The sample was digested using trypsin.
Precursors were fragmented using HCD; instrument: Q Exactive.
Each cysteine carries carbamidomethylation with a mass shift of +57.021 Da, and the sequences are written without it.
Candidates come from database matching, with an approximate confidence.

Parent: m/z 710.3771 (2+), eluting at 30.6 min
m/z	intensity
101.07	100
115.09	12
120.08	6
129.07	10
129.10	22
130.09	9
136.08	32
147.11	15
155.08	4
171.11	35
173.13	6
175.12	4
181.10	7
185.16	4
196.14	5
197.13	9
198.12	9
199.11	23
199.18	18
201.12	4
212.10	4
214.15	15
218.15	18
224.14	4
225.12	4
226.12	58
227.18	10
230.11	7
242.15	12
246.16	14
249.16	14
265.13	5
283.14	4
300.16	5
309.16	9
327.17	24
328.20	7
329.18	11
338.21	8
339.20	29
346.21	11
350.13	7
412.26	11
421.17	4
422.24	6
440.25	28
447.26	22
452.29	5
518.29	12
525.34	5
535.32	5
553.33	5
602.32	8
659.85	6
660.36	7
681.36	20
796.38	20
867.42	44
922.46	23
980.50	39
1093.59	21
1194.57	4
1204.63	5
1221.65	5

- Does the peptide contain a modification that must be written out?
  Negative.

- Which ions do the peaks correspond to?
  * 101.07 = imm(Q)
* 129.10 = y1-H2O
* 130.09 = y1-NH3
* 136.08 = imm(Y)
* 147.11 = y1
* 171.11 = a2
* 181.10 = b2-H2O
* 198.12 = int. PQ-CO
* 199.11 = b2
* 199.18 = int. LL-CO
* 201.12 = y2-NH3
* 212.10 = int. TQ-H2O
* 214.15 = int. QL-CO
* 218.15 = y2
* 226.12 = int. PQ
* 227.18 = int. LL
* 230.11 = int. TQ
* 242.15 = int. QL
* 300.16 = int. LAD
* 309.16 = b3-H2O
* 327.17 = b3
* 328.20 = y3-H2O
* 329.18 = y3-NH3
* 339.20 = int. PQL
* 346.21 = y3
* 350.13 = int. ADY
* 412.26 = a4
* 421.17 = int. ADYA
* 422.24 = b4-H2O
* 440.25 = b4
* 447.26 = y4
* 452.29 = int. PQLL
* 518.29 = y5
* 525.34 = a5
* 535.32 = b5-H2O
* 553.33 = b5
* 602.32 = y11-H2O++
* 659.85 = y12++
* 660.36 = y12++ isotope
* 681.36 = y6
* 796.38 = y7
* 867.42 = y8
* 980.50 = y9
* 1093.59 = y10
* 1204.63 = y11-NH3
* 1221.65 = y11

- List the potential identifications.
  TPQLLADYATQAK (confidence 99%)

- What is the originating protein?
  N5-carboxyaminoimidazole ribonucleotide mutase (purE, B6EP27), residues 57 to 69.